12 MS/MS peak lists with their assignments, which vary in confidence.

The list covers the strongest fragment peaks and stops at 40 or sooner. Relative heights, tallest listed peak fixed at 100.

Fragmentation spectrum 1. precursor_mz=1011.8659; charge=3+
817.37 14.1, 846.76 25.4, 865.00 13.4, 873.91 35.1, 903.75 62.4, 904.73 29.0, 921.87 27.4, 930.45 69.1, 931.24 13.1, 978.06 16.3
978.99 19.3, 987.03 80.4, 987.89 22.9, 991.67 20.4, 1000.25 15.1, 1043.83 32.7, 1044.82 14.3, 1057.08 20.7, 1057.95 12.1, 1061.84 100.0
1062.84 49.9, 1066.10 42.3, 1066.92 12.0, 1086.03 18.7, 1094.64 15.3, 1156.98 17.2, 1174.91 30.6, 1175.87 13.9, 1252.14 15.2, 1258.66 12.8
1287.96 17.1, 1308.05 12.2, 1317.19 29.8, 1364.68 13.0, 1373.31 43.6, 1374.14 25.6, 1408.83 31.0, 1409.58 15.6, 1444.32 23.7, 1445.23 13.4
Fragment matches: none
Proposed sequence: not identified

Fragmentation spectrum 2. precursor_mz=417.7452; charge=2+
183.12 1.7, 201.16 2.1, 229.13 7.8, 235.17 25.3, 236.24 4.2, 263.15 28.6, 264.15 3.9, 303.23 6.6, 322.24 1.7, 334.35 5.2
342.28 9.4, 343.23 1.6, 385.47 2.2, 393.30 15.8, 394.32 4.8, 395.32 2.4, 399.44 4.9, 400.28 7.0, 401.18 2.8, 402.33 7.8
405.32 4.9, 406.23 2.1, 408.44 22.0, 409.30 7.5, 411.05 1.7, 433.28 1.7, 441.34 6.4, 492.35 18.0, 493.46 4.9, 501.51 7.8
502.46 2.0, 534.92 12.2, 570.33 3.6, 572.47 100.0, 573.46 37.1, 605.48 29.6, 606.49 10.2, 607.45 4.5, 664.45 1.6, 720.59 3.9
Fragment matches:
402.33,y3
501.51,y4
572.47,y5
263.15,b2
334.35,b3
433.28,b4
235.17,a2
405.32,a4
502.46,y4 iso1
573.46,y5 iso1
Proposed sequence: YVAVNIR (30%)

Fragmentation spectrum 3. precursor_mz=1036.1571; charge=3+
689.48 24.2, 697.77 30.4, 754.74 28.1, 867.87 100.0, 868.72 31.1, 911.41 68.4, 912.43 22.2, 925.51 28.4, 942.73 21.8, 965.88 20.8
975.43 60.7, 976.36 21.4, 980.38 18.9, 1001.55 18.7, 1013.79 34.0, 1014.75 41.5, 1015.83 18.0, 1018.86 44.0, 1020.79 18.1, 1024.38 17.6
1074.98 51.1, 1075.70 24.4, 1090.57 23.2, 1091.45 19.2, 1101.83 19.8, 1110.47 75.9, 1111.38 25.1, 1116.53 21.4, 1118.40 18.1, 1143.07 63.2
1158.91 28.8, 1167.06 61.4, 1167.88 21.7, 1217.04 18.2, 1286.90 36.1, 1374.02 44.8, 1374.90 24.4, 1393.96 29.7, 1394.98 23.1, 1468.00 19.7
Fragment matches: none
Proposed sequence: unknown

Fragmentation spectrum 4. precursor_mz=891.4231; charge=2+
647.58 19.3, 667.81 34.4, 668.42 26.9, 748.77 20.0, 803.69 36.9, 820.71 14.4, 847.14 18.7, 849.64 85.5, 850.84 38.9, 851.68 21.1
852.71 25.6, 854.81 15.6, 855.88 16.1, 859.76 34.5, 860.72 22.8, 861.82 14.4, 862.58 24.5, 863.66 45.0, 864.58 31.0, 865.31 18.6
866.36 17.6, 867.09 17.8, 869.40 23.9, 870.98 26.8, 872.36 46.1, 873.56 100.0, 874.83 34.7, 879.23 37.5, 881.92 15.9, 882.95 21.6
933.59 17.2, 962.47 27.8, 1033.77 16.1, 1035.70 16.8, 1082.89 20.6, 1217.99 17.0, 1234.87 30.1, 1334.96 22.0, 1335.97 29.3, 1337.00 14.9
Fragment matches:
647.58,y5
748.77,y6
849.64,y7
962.47,y8
1033.77,y9
1234.87,y11
667.81,y12^2
820.71,b8
933.59,b9
850.84,y7 iso1
Proposed sequence: M[Oxidation]AETVNSAITTNTEQR (80%)

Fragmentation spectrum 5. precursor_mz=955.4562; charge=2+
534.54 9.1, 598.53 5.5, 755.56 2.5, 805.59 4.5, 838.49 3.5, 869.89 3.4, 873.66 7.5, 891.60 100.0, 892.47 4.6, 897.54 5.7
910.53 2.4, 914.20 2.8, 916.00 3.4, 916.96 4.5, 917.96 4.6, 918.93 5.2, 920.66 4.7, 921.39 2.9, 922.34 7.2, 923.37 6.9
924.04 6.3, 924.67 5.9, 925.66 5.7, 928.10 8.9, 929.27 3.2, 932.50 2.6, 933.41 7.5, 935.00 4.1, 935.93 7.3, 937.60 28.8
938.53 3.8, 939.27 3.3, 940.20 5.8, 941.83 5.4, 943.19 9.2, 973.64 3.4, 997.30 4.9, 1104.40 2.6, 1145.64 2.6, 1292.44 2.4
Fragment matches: none
Proposed sequence: none found

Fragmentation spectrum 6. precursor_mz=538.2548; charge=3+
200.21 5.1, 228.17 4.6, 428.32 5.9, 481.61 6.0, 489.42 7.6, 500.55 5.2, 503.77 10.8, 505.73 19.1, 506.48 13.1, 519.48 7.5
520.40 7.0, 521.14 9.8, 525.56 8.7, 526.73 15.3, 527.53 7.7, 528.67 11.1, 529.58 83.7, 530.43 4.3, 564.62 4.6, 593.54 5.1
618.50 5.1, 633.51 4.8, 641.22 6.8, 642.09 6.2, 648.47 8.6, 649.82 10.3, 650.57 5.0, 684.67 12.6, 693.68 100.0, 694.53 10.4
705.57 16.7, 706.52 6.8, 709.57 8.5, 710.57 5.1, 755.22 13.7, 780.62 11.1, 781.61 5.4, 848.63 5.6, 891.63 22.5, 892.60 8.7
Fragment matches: none
Proposed sequence: none found

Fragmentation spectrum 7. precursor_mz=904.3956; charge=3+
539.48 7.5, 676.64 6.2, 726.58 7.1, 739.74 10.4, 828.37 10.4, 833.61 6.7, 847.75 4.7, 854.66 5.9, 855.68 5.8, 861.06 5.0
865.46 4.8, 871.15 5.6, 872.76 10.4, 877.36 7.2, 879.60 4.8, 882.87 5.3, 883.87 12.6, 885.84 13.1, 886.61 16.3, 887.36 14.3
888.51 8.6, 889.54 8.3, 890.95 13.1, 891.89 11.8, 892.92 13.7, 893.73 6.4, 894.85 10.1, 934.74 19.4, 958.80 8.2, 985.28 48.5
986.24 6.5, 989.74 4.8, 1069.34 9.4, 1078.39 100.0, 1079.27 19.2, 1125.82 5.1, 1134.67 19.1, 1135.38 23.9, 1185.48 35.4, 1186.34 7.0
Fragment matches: none
Proposed sequence: unidentified

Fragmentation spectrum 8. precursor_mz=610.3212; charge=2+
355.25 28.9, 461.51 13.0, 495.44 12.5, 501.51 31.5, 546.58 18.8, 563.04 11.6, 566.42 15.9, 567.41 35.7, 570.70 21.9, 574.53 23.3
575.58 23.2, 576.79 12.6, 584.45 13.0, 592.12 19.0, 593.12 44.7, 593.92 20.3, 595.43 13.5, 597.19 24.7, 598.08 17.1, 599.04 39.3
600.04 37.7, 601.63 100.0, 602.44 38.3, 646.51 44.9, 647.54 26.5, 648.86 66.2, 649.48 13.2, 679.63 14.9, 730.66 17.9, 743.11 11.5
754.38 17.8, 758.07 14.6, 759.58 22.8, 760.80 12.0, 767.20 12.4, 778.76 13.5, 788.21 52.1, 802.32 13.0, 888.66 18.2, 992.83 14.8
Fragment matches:
646.51,y6
759.58,y7
888.66,y8
501.51,y9^2
461.51,b4
574.53,b5
601.63,p-H2O^2
Proposed sequence: FAIELPDATSR (45%)

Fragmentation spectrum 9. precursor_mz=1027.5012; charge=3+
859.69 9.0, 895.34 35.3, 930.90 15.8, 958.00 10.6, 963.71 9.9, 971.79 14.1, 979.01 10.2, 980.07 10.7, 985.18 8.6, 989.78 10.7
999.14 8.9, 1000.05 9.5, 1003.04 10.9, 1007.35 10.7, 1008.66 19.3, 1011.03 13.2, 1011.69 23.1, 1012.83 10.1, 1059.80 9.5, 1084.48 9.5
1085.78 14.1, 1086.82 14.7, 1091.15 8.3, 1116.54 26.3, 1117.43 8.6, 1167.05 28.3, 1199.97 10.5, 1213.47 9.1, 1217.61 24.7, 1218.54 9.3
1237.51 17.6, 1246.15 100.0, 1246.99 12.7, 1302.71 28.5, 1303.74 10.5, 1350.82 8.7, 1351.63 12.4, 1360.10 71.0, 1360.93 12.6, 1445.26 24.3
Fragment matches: none
Proposed sequence: unknown

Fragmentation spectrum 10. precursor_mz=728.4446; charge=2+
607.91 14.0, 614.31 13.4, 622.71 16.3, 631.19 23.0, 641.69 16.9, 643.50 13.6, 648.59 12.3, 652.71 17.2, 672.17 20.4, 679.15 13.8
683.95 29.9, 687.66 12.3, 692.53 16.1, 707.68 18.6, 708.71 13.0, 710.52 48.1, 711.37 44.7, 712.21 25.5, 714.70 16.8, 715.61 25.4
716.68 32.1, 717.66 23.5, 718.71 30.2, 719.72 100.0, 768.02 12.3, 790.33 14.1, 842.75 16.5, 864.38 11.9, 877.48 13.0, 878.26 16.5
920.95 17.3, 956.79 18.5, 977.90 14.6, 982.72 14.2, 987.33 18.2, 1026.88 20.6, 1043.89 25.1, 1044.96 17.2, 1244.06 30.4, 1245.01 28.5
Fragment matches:
842.75,y8
956.79,y9
1043.89,y10
1244.06,y12
622.71,y12^2
672.17,y13^2
1026.88,b10
719.72,p-H2O^2
1044.96,y10 iso1
1245.01,y12 iso1
Proposed sequence: IVSLSNIEGLIAVK (30%)

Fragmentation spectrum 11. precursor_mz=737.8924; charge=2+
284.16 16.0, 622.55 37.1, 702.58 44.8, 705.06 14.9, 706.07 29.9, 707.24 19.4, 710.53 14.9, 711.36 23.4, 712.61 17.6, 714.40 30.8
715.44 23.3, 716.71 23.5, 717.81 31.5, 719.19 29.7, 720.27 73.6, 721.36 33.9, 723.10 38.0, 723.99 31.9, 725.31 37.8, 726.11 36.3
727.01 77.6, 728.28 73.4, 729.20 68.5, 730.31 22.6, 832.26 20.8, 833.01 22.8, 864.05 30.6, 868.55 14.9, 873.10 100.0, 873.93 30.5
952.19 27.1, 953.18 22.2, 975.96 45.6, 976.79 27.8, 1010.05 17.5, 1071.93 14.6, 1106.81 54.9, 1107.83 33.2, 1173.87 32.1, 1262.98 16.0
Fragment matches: none
Proposed sequence: no peptide assigned

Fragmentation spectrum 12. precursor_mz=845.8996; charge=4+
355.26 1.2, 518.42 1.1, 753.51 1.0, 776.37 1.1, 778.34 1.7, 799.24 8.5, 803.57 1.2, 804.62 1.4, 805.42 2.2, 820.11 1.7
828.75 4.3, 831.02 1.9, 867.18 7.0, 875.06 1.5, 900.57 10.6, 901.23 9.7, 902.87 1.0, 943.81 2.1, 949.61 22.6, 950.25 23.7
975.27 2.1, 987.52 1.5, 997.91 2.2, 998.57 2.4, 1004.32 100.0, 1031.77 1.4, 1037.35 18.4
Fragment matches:
900.57,y24^3
949.61,y16-H2O^2 or y25^3
Proposed sequence: DGTVYFTDASTSYGLHDFDLDLLEGRPYGR (35%)

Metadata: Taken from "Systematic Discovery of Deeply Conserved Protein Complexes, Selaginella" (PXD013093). Sample organism: Selaginella moellendorffii. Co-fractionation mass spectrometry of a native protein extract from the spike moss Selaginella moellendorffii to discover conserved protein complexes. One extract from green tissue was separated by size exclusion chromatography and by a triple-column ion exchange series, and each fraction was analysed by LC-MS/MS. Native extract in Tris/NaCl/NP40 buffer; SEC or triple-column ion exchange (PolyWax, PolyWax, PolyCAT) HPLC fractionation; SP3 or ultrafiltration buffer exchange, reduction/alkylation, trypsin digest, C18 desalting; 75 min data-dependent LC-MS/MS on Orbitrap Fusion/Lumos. Proteolysis was carried out with trypsin. The mass spectrometer was Orbitrap Fusion Lumos. Fragment masses are of low resolution, good to about 0.5 m/z.